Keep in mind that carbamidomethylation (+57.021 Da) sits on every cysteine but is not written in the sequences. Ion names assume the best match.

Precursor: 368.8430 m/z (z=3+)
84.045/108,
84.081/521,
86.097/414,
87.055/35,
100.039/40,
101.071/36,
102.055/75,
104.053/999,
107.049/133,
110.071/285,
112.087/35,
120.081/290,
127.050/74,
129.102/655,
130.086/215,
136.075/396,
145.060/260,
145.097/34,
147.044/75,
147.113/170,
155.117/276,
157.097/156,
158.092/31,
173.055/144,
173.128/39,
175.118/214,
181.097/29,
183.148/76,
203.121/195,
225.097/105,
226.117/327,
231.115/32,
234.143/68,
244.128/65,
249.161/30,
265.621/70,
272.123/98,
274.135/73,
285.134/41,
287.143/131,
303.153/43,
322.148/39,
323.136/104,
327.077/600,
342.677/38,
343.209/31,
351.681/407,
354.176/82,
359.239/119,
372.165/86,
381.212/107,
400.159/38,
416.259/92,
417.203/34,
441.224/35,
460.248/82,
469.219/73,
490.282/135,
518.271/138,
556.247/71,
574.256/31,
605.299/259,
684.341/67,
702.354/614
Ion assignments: {"M immonium": 104.053, "y1-H2O": 129.102, "y6": 702.354, "K-NH3 immonium": 84.081, "y6²⁺": 351.681, "F immonium": 120.081, "H immonium": 110.071, "a2": 145.060, "y5": 605.299, "y1-NH3": 130.086, "int(VM-CO)": 203.121, "y1": 147.113, "int(GV)": 157.097, "b2": 173.055, "y4": 518.271, "y3": 381.212, "int(SH)": 225.097, "b3": 272.123, "int(SHF)": 372.165, "int(PSHF)": 469.219, "int(PSHFS)": 556.247, "y2": 234.143, "y6-H2O": 684.341, "a3": 244.128, "y5²⁺": 303.153, "int(HF)": 285.134, "int(PSH)": 322.148, "y6-H2O²⁺": 342.677, "y7²⁺": 417.203, "int(VM)": 231.115}
Candidate peptides:
  N(deam)GVMPSHFSK | 0.99
Elemental formula: C48H73N13O15S | Intensity explained: 60% | Cleavages seen: 8 of 9 | Order not shown by the fragments: N1-G2

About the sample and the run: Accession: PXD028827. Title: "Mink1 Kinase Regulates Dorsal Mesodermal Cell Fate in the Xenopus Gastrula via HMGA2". Sample species: Xenopus tropicalis. Conditions of this sample: material: whole embryo lysate, soluble fraction; genotype: mink1 crispant; treatment: Cas9 with mink1 sgRNA injection; time: stage 11.5. Acquisition was done on LTQ Orbitrap Elite.